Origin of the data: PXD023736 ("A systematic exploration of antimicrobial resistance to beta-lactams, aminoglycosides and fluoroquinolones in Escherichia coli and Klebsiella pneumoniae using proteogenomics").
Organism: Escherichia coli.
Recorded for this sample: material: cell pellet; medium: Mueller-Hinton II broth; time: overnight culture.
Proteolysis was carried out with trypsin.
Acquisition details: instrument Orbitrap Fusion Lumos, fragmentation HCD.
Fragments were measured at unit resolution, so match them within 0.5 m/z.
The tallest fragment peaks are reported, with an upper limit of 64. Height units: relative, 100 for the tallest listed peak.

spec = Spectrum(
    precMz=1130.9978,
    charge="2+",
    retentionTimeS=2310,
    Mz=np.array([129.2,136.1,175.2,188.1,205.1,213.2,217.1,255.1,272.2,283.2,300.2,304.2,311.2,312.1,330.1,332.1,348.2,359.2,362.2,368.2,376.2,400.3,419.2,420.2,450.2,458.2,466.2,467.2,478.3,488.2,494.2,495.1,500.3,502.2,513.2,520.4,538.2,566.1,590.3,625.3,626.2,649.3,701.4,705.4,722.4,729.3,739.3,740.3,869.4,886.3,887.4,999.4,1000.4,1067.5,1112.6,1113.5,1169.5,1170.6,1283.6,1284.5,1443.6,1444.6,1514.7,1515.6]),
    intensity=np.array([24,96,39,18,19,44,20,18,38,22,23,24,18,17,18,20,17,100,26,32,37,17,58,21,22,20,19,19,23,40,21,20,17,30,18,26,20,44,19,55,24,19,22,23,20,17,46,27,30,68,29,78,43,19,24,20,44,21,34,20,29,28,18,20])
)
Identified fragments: y1 175.2; y2 272.2; y3 359.2; y4 488.2; y5 625.3; y6 739.3; y7 886.3; y8 999.4; y9 1112.6; y10 1169.5; y11 1283.6; y12 1443.6; y12²⁺ 722.4; y13 1514.7; b2 217.1; y2-NH3 255.1; b3-H2O 362.2; b4-H2O 419.2; b5-H2O 566.1; b6-H2O 729.3; immonium Y 136.1; b4-H2O isotope 420.2; y5 isotope 626.2; y6 isotope 740.3; y7 isotope 887.4; y8 isotope 1000.4; y9 isotope 1113.5; y10 isotope 1170.6; y11 isotope 1284.5; y12 isotope 1444.6; y13 isotope 1515.6
Peptide matches:
#1 ESYGM(ox)YAC(cam)NGILFNHESPR | fairly confident
Mods: oxidation on M5 and carbamidomethylation on C8; Chemical formula: C97H141N27O32S2; Calculated monoisotopic mass: 2259.9677 Da; Backbone bonds with an ion: 14 of 18; Measured neutral mass: 2259.981 Da; Residues the ladder does not order: E1-S2, Y3-Y6